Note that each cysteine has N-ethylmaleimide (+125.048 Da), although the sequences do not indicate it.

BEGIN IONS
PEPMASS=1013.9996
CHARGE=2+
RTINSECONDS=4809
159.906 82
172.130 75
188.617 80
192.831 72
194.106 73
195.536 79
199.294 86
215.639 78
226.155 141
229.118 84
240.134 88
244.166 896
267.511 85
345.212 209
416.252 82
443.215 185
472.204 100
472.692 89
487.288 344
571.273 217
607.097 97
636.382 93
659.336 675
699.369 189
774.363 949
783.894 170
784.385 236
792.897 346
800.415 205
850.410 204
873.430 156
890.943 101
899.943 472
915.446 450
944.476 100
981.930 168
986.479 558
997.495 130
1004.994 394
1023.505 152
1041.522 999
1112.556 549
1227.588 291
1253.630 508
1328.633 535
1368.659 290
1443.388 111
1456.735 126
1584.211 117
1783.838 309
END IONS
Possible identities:
1. IDVDQKTDAPAVN[Deamidated]GDAATPK	99%
Mods: deamidation on N13 | Elemental formula: C85H139N23O34 | Theoretical neutral mass: 2025.9855 Da | Mass error: -0.4 ppm | Share of listed intensity explained: 87% | Bonds covered: 16 of 19 | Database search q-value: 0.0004 | Neutral mass: 2025.985 Da
Peaks accounted for: 244.17 y2, 345.21 y3, 416.25 y4, 487.29 y5, 659.34 y7, 774.36 y8, 873.43 y9, 944.48 y10, 1041.52 y11, 1112.56 y12, 1227.59 y13, 1328.63 y14, 1456.74 y15, 792.90 y16^2, 850.41 y17^2, 899.94 y18^2, 229.12 b2, 443.22 b4, 571.27 b5, 699.37 b6, 800.42 b7, 915.45 b8, 986.48 b9, 1253.63 b12, 1368.66 b13, 1783.84 b18, 226.16 y2-18, 1023.51 y11-18, 783.89 y16-18^2, 784.39 y16-17^2, 890.94 y18-18^2, 1004.99 prec-18^2, 240.13 int. APA

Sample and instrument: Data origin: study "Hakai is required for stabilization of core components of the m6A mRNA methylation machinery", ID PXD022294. Organism(s): Drosophila melanogaster. Conditions of this sample: strain: S2R+; material: cells; genotype: control knockdown (lacZ dsRNA). Enzymatic digestion was performed using trypsin. The instrument in this experiment was Q Exactive Plus; ions were fragmented by HCD.